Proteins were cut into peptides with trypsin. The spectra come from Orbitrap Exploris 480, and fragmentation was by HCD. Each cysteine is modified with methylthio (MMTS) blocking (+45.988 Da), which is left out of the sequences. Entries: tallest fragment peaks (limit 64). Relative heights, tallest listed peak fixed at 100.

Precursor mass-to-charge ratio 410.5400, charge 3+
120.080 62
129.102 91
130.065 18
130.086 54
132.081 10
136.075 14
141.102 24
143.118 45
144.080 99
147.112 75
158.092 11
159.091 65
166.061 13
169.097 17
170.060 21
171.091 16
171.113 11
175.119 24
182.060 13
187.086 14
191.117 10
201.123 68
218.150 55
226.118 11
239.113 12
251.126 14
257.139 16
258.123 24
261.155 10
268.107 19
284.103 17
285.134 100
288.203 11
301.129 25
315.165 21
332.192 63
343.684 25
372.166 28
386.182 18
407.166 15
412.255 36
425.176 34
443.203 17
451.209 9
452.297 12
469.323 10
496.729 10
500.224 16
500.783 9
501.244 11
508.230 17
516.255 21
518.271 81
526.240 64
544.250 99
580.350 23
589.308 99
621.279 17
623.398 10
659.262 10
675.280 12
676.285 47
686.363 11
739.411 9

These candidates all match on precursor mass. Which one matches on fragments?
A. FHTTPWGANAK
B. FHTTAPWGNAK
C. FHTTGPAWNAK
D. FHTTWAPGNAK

C, i.e. FHTTGPAWNAK. The number of matched b and y ions is 5 for A, 5 for B, 10 for C and 5 for D.

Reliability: very high, 99%
Peaks accounted for: 147.112 y1 | 218.150 y2 | 332.192 y3 | 518.271 y4 | 589.308 y5 | 686.363 y6 | 343.684 y6^2+ | 285.134 b2 | 386.182 b3 | 544.250 b5 | 129.102 y1-18 | 130.086 y1-17 | 201.123 y2-17 | 315.165 y3-17 | 501.244 y4-17 | 251.126 y4-17^2+ | 526.240 b5-18 | 257.139 a2 | 516.255 a5 | 141.102 internal PA-28 | 169.097 internal PA | 226.118 internal GPA | 239.113 internal HT | 258.123 internal AW | 301.129 internal WN | 372.166 internal AWN | 443.203 internal AWNA | 120.080 imm(F) | 159.091 imm(W)